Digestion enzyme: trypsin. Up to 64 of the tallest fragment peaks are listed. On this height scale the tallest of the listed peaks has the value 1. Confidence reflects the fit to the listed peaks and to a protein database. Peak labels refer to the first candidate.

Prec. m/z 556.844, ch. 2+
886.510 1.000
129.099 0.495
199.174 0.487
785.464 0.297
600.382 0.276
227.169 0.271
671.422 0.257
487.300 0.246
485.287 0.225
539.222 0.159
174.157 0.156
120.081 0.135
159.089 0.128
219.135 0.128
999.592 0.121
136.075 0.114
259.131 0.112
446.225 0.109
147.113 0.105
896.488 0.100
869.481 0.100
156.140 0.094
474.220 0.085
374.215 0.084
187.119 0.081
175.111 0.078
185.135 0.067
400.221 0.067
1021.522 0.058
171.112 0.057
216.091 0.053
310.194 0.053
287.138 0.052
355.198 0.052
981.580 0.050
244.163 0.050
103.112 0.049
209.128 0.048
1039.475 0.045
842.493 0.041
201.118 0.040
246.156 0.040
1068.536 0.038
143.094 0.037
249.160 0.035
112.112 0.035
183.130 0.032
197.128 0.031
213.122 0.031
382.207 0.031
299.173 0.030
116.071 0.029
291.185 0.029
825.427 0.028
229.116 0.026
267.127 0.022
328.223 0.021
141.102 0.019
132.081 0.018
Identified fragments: y2 at 246.156; y3 at 374.215; y4 at 487.300; y5 at 600.382; y6 at 671.422; y7 at 785.464; y8 at 886.510; y9 at 999.592; b3 at 328.223; y8-17 at 869.481; y9-18 at 981.580; internal NAL at 299.173; internal LTNA at 400.221
Peptide call: ILTNALLQAR
Estimated confidence: secure
Could also be: -
Modified residues: none
Chemical formula: C49H89N15O14
Bonds covered: 8 of 9
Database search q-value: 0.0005
Precursor neutral mass: 1111.673 Da